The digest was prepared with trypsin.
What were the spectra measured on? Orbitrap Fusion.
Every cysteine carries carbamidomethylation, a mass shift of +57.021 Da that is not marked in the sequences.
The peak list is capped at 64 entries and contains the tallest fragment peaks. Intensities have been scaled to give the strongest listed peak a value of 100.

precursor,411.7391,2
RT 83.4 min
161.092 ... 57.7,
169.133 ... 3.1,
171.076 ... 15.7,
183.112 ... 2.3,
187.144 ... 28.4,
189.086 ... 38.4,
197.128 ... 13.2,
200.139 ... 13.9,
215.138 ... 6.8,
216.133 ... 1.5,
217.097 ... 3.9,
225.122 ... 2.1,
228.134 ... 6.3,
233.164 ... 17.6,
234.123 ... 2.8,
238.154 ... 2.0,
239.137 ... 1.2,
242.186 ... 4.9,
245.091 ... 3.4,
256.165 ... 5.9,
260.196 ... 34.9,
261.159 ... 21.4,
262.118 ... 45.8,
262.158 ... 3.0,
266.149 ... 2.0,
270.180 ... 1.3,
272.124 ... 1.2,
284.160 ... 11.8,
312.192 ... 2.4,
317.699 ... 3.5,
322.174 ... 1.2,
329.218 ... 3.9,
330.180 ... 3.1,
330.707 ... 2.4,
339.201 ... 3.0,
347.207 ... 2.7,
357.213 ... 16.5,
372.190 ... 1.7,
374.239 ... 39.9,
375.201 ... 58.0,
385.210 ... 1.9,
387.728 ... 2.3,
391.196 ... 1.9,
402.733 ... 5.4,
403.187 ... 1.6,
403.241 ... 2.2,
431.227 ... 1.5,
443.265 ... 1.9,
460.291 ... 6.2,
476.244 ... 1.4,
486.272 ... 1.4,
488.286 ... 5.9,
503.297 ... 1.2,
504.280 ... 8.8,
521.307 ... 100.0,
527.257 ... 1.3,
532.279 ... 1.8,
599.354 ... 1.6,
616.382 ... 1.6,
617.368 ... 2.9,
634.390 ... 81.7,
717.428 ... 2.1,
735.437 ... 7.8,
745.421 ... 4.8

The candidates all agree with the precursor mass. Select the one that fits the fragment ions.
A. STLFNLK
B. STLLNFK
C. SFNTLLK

STLFNLK, candidate A. Matched b and y ions: 8 for A, 6 for B and 2 for C.

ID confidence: 99%
Interpreted peaks:
260.20: y2
374.24: y3
521.31: y4
261.16: y4^2
634.39: y5
317.70: y5^2
735.44: y6
189.09: b2
242.19: y2-18
357.21: y3-17
503.30: y4-18
504.28: y4-17
617.37: y5-17
717.43: y6-18
171.08: b2-18
284.16: b3-18
431.23: b4-18
161.09: a2
402.73: precursor-18^2
187.14: internal TL-28
197.13: internal TL-18
200.14: internal NL-28
215.14: internal TL
228.13: internal NL
234.12: internal FN-28
262.12: internal FN
375.20: internal LFN
488.29: internal LFNL